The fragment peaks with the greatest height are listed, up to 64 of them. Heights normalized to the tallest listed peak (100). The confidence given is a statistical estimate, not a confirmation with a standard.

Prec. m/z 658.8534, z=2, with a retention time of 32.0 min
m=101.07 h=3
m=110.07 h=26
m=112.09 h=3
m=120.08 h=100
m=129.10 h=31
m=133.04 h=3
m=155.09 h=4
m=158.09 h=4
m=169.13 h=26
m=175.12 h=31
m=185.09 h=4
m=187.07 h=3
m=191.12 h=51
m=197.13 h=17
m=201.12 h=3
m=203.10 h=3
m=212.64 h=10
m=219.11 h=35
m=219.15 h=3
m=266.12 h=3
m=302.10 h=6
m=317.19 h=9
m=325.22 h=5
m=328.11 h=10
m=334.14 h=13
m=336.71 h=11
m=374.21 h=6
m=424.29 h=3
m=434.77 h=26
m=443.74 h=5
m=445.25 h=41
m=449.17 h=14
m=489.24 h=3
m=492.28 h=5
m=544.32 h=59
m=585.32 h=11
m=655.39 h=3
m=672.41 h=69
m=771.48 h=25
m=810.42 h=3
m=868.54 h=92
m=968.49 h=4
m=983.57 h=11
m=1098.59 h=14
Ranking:
1) FADDPVKVAAQR [0.99]
Elemental formula: C58H93N17O18 | Precursor mass error: +2.9 ppm | Explained intensity: 86% | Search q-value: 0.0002 | Protein: Cobalamin biosynthesis protein CobW (SAMN04488557_0513, A0A1I7MVX0) | Precursor neutral mass: 1315.692 Da | Order not fixed by the main ion series: A10-Q11
Peaks accounted for: 175.12 y1 +R; 374.21 y3 +AQ; 445.25 y4 +A; 544.32 y5 +V; 672.41 y6 +K; 336.71 y6++; 771.48 y7 +V; 868.54 y8 +P; 434.77 y8++; 983.57 y9 +D; 492.28 y9++; 1098.59 y10 +D; 585.32 y11++ +A; 219.11 b2 +FA; 334.14 b3 +D; 449.17 b4 +D; 158.09 y1-NH3; 655.39 y6-NH3; 191.12 a2; 169.13 int. PV-CO; 187.07 int. AD; 197.13 int. PV; 302.10 int. ADD; 325.22 int. PVK; 328.11 int. DDP; 424.29 int. PVKV; 101.07 Imm-Q; 112.09 Imm-R-NH3; 120.08 Imm-F

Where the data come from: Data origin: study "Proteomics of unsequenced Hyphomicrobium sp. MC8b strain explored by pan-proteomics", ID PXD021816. The specimen is from Hyphomicrobium sp. MC8b. Conditions of this sample: strain: MC8b; material: cells; medium: mineral minimal medium; time: exponential phase; genome: PRJEB40967. The enzyme used for digestion was trypsin. Acquisition instrument: Q Exactive HF.